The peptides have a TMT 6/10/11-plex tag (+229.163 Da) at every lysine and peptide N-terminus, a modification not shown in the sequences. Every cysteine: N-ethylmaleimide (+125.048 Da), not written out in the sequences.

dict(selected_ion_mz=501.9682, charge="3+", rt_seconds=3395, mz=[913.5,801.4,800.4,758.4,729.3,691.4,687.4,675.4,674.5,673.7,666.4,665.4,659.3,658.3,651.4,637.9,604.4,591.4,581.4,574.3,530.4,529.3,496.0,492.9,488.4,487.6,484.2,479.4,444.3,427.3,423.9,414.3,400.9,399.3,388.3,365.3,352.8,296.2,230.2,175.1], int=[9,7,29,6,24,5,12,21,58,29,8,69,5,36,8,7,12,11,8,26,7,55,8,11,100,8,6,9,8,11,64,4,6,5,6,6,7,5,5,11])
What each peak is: 175.1 is y1 +R; 444.3 is y3 +LR; 591.4 is y4 +F; 296.2 is y4(2+); 352.8 is y5(2+) +L; 388.3 is y6(2+) +A; 423.9 is y7(2+) +A; 488.4 is y8(2+) +E; 581.4 is y10(2+) +AD; 414.3 is b2 +LA; 529.3 is b3 +D; 658.3 is b4 +E; 729.3 is b5 +A; 365.3 is b5(2+); 800.4 is b6 +A; 400.9 is b6(2+); 913.5 is b7 +L; 665.4 is b10(2+) +FLR; 427.3 is y3-NH3; 574.3 is y4-NH3; 687.4 is y5-NH3; 479.4 is y8-H2O(2+); 530.4 is b3 isotope; 659.3 is b4 isotope; 801.4 is b6 isotope
Candidates, best first:
1) LADEAALFLRR	very strong
Mods: only the fixed ones | Formula: C65[13C]4H115N18[15N]O18 | Monoisotopic mass: 1502.8772 Da | Mass error: +3.7 ppm | Cleavages seen: 9 of 10 | From protein: Steryl-sulfatase (Sts, P50427) | Protein positions: 272-282 | Residues whose order the peaks leave open: L9-R10

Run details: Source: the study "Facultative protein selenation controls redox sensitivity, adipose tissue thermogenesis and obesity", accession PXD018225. Sampled organism(s): Mus musculus. The proteins were cleaved with trypsin. The measurements used LTQ Orbitrap Velos as the mass spectrometer and CID for fragmentation. The fragment scans are low resolution (about ±0.5 m/z).